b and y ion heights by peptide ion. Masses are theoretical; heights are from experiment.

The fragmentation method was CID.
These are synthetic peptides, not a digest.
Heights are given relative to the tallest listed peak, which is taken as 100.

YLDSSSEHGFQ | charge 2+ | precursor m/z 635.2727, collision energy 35
277.155 25 b2+
294.145 2 y2+
351.166 2 y3+
352.654 1 y6++
392.182 17 b3+
396.170 1 y7++
439.686 1 y8++
460.193 1 b8++
479.214 6 b4+
488.225 7 y4+
497.199 3 y9++
553.741 5 y10++
562.238 5 b10++
566.246 5 b5+
617.268 26 y5+
653.278 1 b6+
704.300 17 y6+
782.320 1 b7+
791.332 14 y7+
878.364 23 y8+
919.379 5 b8+
976.401 8 b9+
993.391 100 y9+
1106.475 4 y10+
1123.469 30 b10+

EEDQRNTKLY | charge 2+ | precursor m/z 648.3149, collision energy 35
182.081 1 y1+
259.092 1 b2+
295.165 9 y2+
374.119 1 b3+
397.730 1 y6++
423.260 3 y3+
437.188 1 b7++
461.759 27 y7++
501.236 8 b8++
519.272 10 y8++
524.308 1 y4+
557.778 100 b9++
583.794 7 y9++
638.351 1 y5+
658.279 1 b5+
772.322 3 b6+
794.452 3 y6+
873.370 9 b7+
922.510 6 y7+
1001.465 18 b8+
1037.537 2 y8+
1114.549 1 b9+
1166.580 1 y9+

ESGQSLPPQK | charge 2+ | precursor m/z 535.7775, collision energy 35
217.082 1 b2+
274.103 1 b3+
275.171 1 y2+
335.200 1 y6++
372.224 3 y3+
399.229 1 y7++
402.162 2 b4+
427.740 2 y8++
469.277 100 y4+
471.256 7 y9++
489.194 1 b5+
582.361 7 y5+
602.278 20 b6+
669.393 9 y6+
699.331 1 b7+
796.384 1 b8+
797.452 1 y7+
854.473 2 y8+
924.442 2 b9+
941.505 1 y9+

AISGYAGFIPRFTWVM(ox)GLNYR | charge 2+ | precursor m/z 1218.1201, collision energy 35
452.225 19 y3+
492.245 11 b5+
563.282 14 b6+
565.309 52 y4+
567.309 8 b11++
620.304 18 b7+
622.331 90 y5+
651.819 8 y10++
691.367 12 b13++
767.372 82 b8+
769.366 52 y6+
778.396 70 y12++
784.406 8 b14++
833.941 9 b15++
868.435 44 y7+
880.456 61 b9+
907.458 11 b16++
908.472 23 y14++
935.969 14 b17++
936.983 25 y15++
972.501 17 y16++
977.509 13 b10+
992.511 35 b18++
1049.533 19 b19++
1054.033 32 y17++
1054.514 74 y8+
1082.543 68 y18++
1126.059 43 y19++
1131.064 29 b20++
1133.610 87 b11+
1155.562 100 y9+
1182.602 35 y20++
1280.679 57 b12+
1302.630 50 y10+
1381.726 59 b13+
1458.731 8 y11+
1555.784 36 y12+
1567.806 62 b14+
1666.874 93 b15+
1668.868 8 y13+
1813.909 40 b16+
1815.936 12 y14+
1870.931 14 b17+
1872.958 5 y15+
1943.995 2 y16+
1984.015 12 b18+

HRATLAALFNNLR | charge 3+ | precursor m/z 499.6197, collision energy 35
144.605 1 y2++
175.119 3 y1+
183.106 1 b3++
233.630 3 b4++
288.203 4 y2+
290.172 2 b5++
294.167 2 b2+
325.690 19 b6++
332.182 18 y5++
361.209 73 b7++
365.204 1 b3+
388.724 12 y6++
402.246 9 y3+
417.751 100 b8++
424.243 4 y7++
459.761 3 y8++
466.252 2 b4+
491.285 34 b9++
516.289 46 y4+
516.303 46 y9++
548.307 10 b10++
579.336 6 b5+
602.346 1 y11++
605.328 6 b11++
650.373 13 b6+
661.870 8 b12++
663.357 87 y5+
680.396 1 y12++
721.410 33 b7+
776.441 14 y6+
834.494 14 b8+
847.478 6 y7+
918.516 1 y8+
981.563 1 b9+
1031.600 1 y9+
1095.606 1 b10+
1209.649 1 b11+

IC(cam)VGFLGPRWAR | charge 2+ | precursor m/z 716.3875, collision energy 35
246.156 11 y2+
274.122 31 b2+
371.709 15 y6++
373.190 26 b3+
428.251 12 y7++
430.212 8 b4+
432.235 37 y3+
501.785 15 y8++
530.296 33 y9++
577.280 24 b5+
579.830 64 y10++
588.336 17 y4+
593.813 10 b10++
629.332 10 b11++
659.846 54 y11++
685.389 100 y5+
690.364 28 b6+
742.411 28 y6+
747.386 10 b7+
844.439 6 b8+
855.495 20 y7+
1000.540 40 b9+
1002.563 10 y8+
1059.585 16 y9+
1158.653 18 y10+
1186.619 13 b10+
1257.656 95 b11+
1318.684 1 y11+

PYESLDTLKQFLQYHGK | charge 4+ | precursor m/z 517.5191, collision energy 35
147.113 1 y1+
171.100 2 y3++
204.134 7 y2+
211.443 1 y5+++
249.138 1 y6+++
252.632 5 y4++
261.123 21 b2+
298.161 2 y7+++
316.661 7 y5++
341.193 14 y3+
373.203 8 y6++
383.545 3 y9+++
390.166 15 b3+
421.240 6 y10+++
446.737 6 y7++
454.922 82 y11+++
477.198 18 b4+
493.265 17 y12+++
504.257 80 y4+
510.767 4 y8++
530.959 3 y13+++
559.970 17 y14+++
574.814 31 y9++
588.301 36 b10++
590.282 10 b5+
602.984 52 y15+++
631.356 19 y10++
632.315 100 y5+
640.988 10 b16+++
657.339 53 y16+++
661.835 73 b11++
681.880 39 y11++
705.309 35 b6+
718.377 13 b12++
739.394 42 y12++
745.399 11 y6+
782.406 5 b13++
795.936 10 y13++
806.357 9 b7+
839.452 50 y14++
863.938 1 b14++
892.468 6 y7+
903.973 3 y15++
919.441 10 b8+
932.467 1 b15++
985.505 1 y16++
1020.526 2 y8+
1047.536 9 b9+
1148.621 1 y9+
1175.594 3 b10+
1322.663 1 b11+
1435.747 1 b12+

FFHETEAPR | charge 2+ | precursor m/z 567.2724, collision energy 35
175.119 1 y1+
272.172 3 y2+
281.126 1 b4++
287.153 1 y5++
295.144 1 b2+
343.209 10 y3+
396.172 1 b6++
420.204 100 y7++
432.203 14 b3+
472.251 4 y4+
480.217 1 b8++
493.738 10 y8++
561.246 4 b4+
573.299 14 y5+
662.293 2 b5+
702.342 29 y6+
791.336 6 b6+
839.401 15 y7+
862.373 4 b7+
959.426 1 b8+
986.469 1 y8+

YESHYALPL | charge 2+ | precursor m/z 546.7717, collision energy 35
229.155 100 y2+
259.106 1 b4++
293.113 3 b2+
342.239 9 y3+
357.203 1 y6++
376.156 1 b6++
380.145 1 b3+
400.719 1 y7++
413.276 1 y4+
432.698 1 b7++
465.240 1 y8++
481.224 36 b8++
517.204 2 b4+
576.339 1 y5+
680.267 2 b5+
713.398 1 y6+
751.305 13 b6+
800.430 5 y7+
929.473 1 y8+
961.441 1 b8+

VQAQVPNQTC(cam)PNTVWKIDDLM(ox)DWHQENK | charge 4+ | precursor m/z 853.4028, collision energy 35
261.156 1 y2+
281.137 1 y6+++
299.171 3 b3+
319.479 1 y7+++
328.162 1 y5++
368.491 1 y8+++
390.198 1 y3+
406.185 1 y9+++
421.201 1 y6++
427.230 2 b4+
444.528 1 y10+++
482.870 1 y11+++
520.565 1 y12+++
526.298 6 b5+
552.232 1 y8++
563.263 1 y13+++
625.289 1 y14+++
655.316 1 y5+
658.312 1 y15+++
691.995 1 y16+++
723.801 2 y11++
737.394 2 b7+
762.360 3 y18+++
780.343 2 y12++
815.704 1 y19+++
841.395 3 y6+
844.391 9 y13++
892.072 1 y21+++
926.462 1 b16++
937.431 2 y14++
962.438 100 y23+++
965.118 2 b24+++
966.500 1 b9+
983.004 1 b17++
986.965 1 y15++
1007.804 1 b25+++
1037.489 1 y16++
1040.518 3 b18++
1050.818 1 b26+++
1088.833 2 b27+++
1094.510 2 y17++
1098.031 1 b19++
1103.458 1 y8+
1126.531 1 b10+
1143.036 7 y18++
1154.573 1 b20++
1216.542 1 y9+
1223.052 3 y19++
1223.584 3 b11+
1273.576 2 y20++
1285.604 1 b22++
1331.568 1 y10+
1378.644 1 b23++
1394.626 1 y22++
1438.674 1 b13+
1446.595 1 y11+
1447.173 1 b24++
1492.687 1 y24++
1537.743 1 b14+
1559.679 1 y12+